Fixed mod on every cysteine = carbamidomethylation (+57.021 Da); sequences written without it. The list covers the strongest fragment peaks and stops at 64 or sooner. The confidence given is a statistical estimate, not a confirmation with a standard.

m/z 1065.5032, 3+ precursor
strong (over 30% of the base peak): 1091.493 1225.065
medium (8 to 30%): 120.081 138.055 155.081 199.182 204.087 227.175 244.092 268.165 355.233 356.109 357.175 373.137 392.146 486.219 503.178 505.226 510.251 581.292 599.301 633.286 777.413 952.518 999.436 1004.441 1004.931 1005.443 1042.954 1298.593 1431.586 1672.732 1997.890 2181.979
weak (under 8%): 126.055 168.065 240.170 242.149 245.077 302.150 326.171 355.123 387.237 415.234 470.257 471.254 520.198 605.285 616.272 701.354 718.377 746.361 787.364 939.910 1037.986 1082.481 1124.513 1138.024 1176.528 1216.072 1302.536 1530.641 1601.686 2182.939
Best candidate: LLQDEFPGIPSPLDAAVECHRGECQAEGV
Probability: 99%
Runners-up: none in contention
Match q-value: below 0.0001
Organism: Homo sapiens
Observed mass: 3193.488 Da
Specificity: one end was not made by the enzyme
Fragment matches: 1005.443 y9, 1302.536 y11, 1431.586 y12, 1530.641 y13, 1601.686 y14, 1672.732 y15, 1997.890 y18, 999.436 y18^2, 1042.954 y19^2, 2181.979 y20, 1091.493 y20^2, 1176.528 y22^2, 1225.065 y23^2, 1298.593 y24^2, 227.175 b2, 355.233 b3, 470.257 b4, 599.301 b5, 746.361 b6, 357.175 y4-H2O, 486.219 y5-NH3, 1082.481 y20-H2O^2, 1216.072 y23-H2O^2, 581.292 b5-H2O, 199.182 a2, 718.377 a6, 155.081 int PG, 242.149 int LQ, 244.092 int QD, 245.077 int DE, 268.165 int PGI, 302.150 int FPG, 326.171 int PLD, 355.123 int QDE-H2O, 373.137 int QDE, 392.146 int DEF, 415.234 int FPGI, 120.081 imm(F)

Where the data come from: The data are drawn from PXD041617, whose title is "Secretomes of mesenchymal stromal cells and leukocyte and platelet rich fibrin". The sample under study is from Homo sapiens. Experimental condition: material: L-PRF conditioned medium; extract: conditioned medium, 3 kDa ultrafiltration. Digestion: trypsin. MS instrument: LTQ Orbitrap Elite | fragmentation: HCD.